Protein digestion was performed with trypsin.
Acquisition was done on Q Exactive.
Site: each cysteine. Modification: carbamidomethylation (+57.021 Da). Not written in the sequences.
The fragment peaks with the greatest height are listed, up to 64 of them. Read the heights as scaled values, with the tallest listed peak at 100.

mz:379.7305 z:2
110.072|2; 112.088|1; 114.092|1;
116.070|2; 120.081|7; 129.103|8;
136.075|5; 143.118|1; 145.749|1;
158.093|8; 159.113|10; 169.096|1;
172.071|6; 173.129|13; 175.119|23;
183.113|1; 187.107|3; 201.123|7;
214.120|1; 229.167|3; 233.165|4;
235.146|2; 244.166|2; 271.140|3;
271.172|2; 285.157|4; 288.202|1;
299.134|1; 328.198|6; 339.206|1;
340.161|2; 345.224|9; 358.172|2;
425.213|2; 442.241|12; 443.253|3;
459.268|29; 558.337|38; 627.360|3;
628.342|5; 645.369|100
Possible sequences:
  ISVNGLR - secure
Mods: none; Monoisotopic mass: 757.4446 Da; Share of listed intensity explained: 85%; Backbone bonds with an ion: 6 of 6; From protein: Ion-translocating oxidoreductase complex subunit B (rnfB, A0AA87NND4); Protein positions: 128-134; Precursor neutral mass: 757.446 Da; Order taken from the database: none
Fragment assignments: 112.088: Imm-R-NH3; 158.093: y1-NH3; 159.113: internal-SV-CO; 169.096: internal-SV-H2O; 172.071: internal-NG; 173.129: a2; 175.119: y1; 183.113: b2-H2O; 187.107: internal-SV; 201.123: b2; 214.120: internal-VN; 271.140: internal-VNG; 285.157: internal-NGL; 288.202: y2; 328.198: y3-NH3; 345.224: y3; 358.172: internal-SVNG; 442.241: y4-NH3; 459.268: y4; 558.337: y5; 627.360: y6-H2O; 628.342: y6-NH3; 645.369: y6